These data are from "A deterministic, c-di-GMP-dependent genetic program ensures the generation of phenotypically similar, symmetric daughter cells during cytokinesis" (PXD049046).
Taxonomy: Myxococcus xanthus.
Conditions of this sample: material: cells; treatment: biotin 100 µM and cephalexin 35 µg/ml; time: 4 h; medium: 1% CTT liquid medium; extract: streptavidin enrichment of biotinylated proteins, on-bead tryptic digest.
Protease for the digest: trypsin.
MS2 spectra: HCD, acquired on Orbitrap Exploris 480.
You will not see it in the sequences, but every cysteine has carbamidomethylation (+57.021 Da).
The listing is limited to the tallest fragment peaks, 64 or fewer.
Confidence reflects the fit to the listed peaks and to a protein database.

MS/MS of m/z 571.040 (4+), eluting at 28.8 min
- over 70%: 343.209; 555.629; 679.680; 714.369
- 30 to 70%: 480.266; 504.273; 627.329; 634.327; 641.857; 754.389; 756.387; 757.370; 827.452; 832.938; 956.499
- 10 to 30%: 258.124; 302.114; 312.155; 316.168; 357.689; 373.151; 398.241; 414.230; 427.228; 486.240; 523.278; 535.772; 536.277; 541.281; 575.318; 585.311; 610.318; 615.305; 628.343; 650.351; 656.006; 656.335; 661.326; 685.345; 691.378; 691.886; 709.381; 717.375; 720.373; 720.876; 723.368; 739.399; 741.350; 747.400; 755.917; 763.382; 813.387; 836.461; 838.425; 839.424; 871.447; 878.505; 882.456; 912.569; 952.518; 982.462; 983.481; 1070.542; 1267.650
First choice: MLAWDPKATPDVEISFHPAR - near certain
Mods: none; Matched intensity: 56%; Backbone bonds with an ion: 13 of 19; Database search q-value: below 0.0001; Observed mass: 2280.131 Da; Order taken from the database: W4-D5, A8-T9, P10-V12, P18-R20
Peaks accounted for: {"258.124": "internal-AW", "302.114": "internal-WD", "312.155": "internal-PDV", "316.168": "b3", "343.209": "y3", "357.689": "y6(2+)", "373.151": "internal-AWD", "398.241": "internal-PKAT", "414.230": "y7(2+)", "480.266": "y4", "523.278": "y14(3+)", "555.629": "y15(3+)", "610.318": "y5-NH3", "627.329": "y5", "634.327": "y11(2+)", "656.006": "y17(3+)", "656.335": "y17(3+) 13C", "679.680": "y18(3+)", "714.369": "y6", "717.375": "y19(3+)", "720.373": "y13(2+)", "720.876": "y13(2+) 13C", "827.452": "y7", "832.938": "y15(2+)", "956.499": "y8", "983.481": "y17(2+)", "1267.650": "y11"}